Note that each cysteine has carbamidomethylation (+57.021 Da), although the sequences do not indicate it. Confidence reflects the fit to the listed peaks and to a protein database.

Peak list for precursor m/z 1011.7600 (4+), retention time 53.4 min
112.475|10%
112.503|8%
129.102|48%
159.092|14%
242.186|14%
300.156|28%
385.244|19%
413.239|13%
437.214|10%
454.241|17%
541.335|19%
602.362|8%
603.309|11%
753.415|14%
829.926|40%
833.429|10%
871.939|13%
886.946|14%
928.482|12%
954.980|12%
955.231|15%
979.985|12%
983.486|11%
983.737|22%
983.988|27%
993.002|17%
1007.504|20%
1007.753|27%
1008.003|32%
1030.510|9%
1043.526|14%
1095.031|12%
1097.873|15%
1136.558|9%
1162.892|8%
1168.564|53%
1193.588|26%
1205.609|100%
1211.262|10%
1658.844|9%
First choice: LN(deam)ALKPDNRIESEGGFIETWNPNNKPFQCAGVALSR
Assignment confidence: 0.85
Competing matches: none of these (prob. 0.15)
PTMs: deamidation on N2; Formula: C177H275N51O56S; Theoretical neutral mass: 4042.9959 Da; Cleavages seen: 14 of 35; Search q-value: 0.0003; Measured neutral mass: 4043.011 Da; Order not fixed by the main ion series: N2-A3, P6-D7, N8-F16, P22-K25, P26-Q28, C29-A30, G31-R36
Peak identities:
| m/z | ion |
|---|---|
| 602.36 | y6 |
| 833.43 | y8 |
| 1205.61 | y11 |
| 603.31 | y11^2 |
| 1658.84 | y15 |
| 829.93 | y15^2 |
| 886.95 | y16^2 |
| 979.99 | y17^2 |
| 1030.51 | y18^2 |
| 1095.03 | y19^2 |
| 1097.87 | y29^3 |
| 1168.56 | y31^3 |
| 1211.26 | y32^3 |
| 983.49 | y35^4 |
| 300.16 | b3 |
| 413.24 | b4 |
| 541.34 | b5 |
| 753.42 | b7 |
| 871.94 | b16^2 |
| 928.48 | b17^2 |
| 993.00 | b18^2 |
| 1043.53 | b19^2 |
| 1136.56 | b20^2 |
| 1193.59 | b21^2 |
| 385.24 | a4 |
| 1007.50 | precursor-17^4 |
| 242.19 | internal-LK |
| 454.24 | internal-PNNK |
| 159.09 | immonium W |
| 983.74 | y35^4 13C |
| 983.99 | y35^4 13C2 |
| 1007.75 | precursor-17^4 13C |
| 1008.00 | precursor-17^4 13C2 |

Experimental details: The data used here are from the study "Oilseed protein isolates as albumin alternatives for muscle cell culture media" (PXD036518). Sample details: organism: Glycine max; material: soybean protein isolate; extract: alkaline extraction, acid precipitation, soluble at pH 7.2, ultrafiltration 3 kDa. The protein sample was treated with trypsin for digestion. The peptide ions were fragmented by HCD; the mass spectrometer was Orbitrap Exploris 480.